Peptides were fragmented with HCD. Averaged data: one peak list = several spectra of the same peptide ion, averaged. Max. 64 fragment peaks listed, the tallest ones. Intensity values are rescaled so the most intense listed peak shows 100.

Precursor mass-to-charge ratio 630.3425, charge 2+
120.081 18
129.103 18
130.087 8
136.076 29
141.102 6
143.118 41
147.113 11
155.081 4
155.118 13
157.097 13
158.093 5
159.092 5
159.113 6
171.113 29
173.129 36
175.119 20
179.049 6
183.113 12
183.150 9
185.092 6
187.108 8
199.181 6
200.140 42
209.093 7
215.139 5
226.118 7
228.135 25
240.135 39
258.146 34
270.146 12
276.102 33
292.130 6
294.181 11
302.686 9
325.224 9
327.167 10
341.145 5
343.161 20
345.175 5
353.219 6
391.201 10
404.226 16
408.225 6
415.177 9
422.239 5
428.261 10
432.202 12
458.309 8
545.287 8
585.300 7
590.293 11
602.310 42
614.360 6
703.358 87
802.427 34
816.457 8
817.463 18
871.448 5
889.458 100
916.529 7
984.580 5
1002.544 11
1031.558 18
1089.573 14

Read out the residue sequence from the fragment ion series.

At charge 2+, a precursor m/z of 630.3425 gives a neutral mass of 1258.670 Da.

y series, C-terminal residue first, counted from water plus a proton (19.018):
y? 179.049: +160.031 = a gap, perhaps C + G
y? 276.102: +97.053 = P
y? 432.202: +156.100 = R
y? 545.287: +113.085 = L/I
y? 602.310: +57.023 = G
y? 703.358: +101.048 = T
y? 802.427: +99.069 = V
y? 889.458: +87.031 = S
y? 1002.544: +113.086 = L/I
y? 1089.573: +87.029 = S
Subtract the last y ion from the whole peptide (MH+): 170.10 = a gap, perhaps A + V, or G + L/I

We read the b series from the N-terminus, starting from a proton (1.007):
b2 171.113: +170.106 = a gap, perhaps A + V, or G + L/I
b3 258.146: +87.033 = S
b? 984.580: +726.434 = an unassigned stretch
How far from the last b ion to MH+ minus water? 257.09 = a gap, perhaps E + Q

Partial sequence: {170.106}SLSVTGLRP{160.031}. Read L as L or I.

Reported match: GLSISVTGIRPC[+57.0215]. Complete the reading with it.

170.106 = GL (calculated 170.106)
160.031 = C[+57.0215] (calculated 160.031)
Calculated mass 1258.670 Da; observed 1258.670 Da.

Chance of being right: 99%
Peaks accounted for: 889.458 = y8; 703.358 = y6; 602.310 = y5; 143.118 = a2; 240.135 = b3-H2O; 802.427 = y7; 258.146 = b3; 276.102 = y2; 171.113 = b2; 1089.573 = y10; 432.202 = y3; 1002.544 = y9; 428.261 = internal TGIR; 415.177 = y3-NH3; 545.287 = y4; 187.108 = internal SV; 159.113 = internal SV-CO; 179.049 = y1; 353.219 = b4-H2O; 984.580 = b10; 345.175 = internal SVTG; 871.448 = y8-H2O